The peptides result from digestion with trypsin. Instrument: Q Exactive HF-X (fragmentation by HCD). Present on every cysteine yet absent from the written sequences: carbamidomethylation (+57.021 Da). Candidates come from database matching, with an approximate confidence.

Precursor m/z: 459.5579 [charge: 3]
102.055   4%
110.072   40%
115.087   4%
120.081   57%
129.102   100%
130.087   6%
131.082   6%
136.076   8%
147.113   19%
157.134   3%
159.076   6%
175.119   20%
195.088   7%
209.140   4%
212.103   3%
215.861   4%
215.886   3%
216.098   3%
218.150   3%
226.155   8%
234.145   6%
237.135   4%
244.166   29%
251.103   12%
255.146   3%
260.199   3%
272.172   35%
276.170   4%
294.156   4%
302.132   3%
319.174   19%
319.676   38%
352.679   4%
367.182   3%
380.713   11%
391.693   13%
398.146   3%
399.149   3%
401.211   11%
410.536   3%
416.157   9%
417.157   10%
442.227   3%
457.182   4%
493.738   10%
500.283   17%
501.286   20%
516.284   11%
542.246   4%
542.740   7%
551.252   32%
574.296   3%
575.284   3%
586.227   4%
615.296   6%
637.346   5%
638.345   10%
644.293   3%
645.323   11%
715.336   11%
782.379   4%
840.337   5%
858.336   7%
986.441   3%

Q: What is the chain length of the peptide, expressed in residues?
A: Length: 13 residues.

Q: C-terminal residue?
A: K, that is, lysine.

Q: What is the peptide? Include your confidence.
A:
#1 FKN(deam)GFHEGGSAPK, probability 99%

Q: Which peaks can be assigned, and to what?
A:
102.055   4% Imm-E
110.072   40% Imm-H
115.087   4% unassigned
120.081   57% Imm-F
129.102   100% y1-18
130.087   6% y1-17
131.082   6% unassigned
136.076   8% unassigned
147.113   19% y1
157.134   3% unassigned
159.076   6% unassigned
175.119   20% unassigned
195.088   7% unassigned
209.140   4% unassigned
212.103   3% unassigned
215.861   4% unassigned
215.886   3% unassigned
216.098   3% b4-17^2+
218.150   3% unassigned
226.155   8% y2-18
234.145   6% unassigned
237.135   4% unassigned
244.166   29% y2
251.103   12% unassigned
255.146   3% unassigned
260.199   3% unassigned
272.172   35% unassigned
276.170   4% b2
294.156   4% unassigned
302.132   3% unassigned
319.174   19% unassigned
319.676   38% unassigned
352.679   4% unassigned
367.182   3% unassigned
380.713   11% unassigned
391.693   13% y8^2+
398.146   3% unassigned
399.149   3% unassigned
401.211   11% unassigned
410.536   3% y12^3+
416.157   9% unassigned
417.157   10% unassigned
442.227   3% y5-17
457.182   4% int N(deam)GFH
493.738   10% y10^2+
500.283   17% unassigned
501.286   20% unassigned
516.284   11% unassigned
542.246   4% y11-18^2+
542.740   7% y11-17^2+
551.252   32% y11^2+
574.296   3% unassigned
575.284   3% unassigned
586.227   4% unassigned
615.296   6% y12^2+
637.346   5% unassigned
638.345   10% unassigned
644.293   3% unassigned
645.323   11% y7
715.336   11% unassigned
782.379   4% y8
840.337   5% unassigned
858.336   7% unassigned
986.441   3% unassigned